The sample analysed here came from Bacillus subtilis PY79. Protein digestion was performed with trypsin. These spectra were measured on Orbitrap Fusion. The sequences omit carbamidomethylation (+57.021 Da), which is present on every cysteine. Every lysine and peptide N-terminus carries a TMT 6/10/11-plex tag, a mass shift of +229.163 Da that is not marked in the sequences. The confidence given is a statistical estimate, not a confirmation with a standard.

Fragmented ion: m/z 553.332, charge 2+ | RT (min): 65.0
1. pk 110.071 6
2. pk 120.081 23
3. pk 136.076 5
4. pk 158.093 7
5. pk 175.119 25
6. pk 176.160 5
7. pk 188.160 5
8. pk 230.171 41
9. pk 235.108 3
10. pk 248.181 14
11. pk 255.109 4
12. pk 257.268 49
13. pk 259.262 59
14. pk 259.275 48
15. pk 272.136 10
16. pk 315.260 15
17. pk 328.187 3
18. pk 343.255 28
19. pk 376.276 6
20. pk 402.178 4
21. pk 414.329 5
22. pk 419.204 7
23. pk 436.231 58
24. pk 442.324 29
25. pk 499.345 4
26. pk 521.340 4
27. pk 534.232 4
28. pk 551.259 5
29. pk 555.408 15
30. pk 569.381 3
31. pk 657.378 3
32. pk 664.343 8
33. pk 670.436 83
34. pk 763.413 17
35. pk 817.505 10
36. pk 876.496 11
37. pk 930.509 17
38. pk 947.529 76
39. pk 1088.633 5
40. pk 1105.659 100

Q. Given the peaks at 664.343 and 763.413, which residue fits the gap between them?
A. Difference 99.070, in line with valine (V) (residue mass 99.068).

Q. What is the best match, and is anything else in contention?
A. {"LVIDFNR": "99%"}

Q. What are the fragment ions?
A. 120.081: imm. F | 158.093: y1-NH3 | 175.119: y1 | 230.171: intact tag | 272.136: y2-NH3 | 315.260: a1 | 328.187: VID internal | 343.255: b1 | 414.329: a2 | 419.204: y3-NH3 | 436.231: y3 | 442.324: b2 | 534.232: y4-NH3 | 551.259: y4 | 555.408: b3 | 664.343: y5 | 670.436: b4 | 763.413: y6 | 817.505: b5 | 1105.659: precursor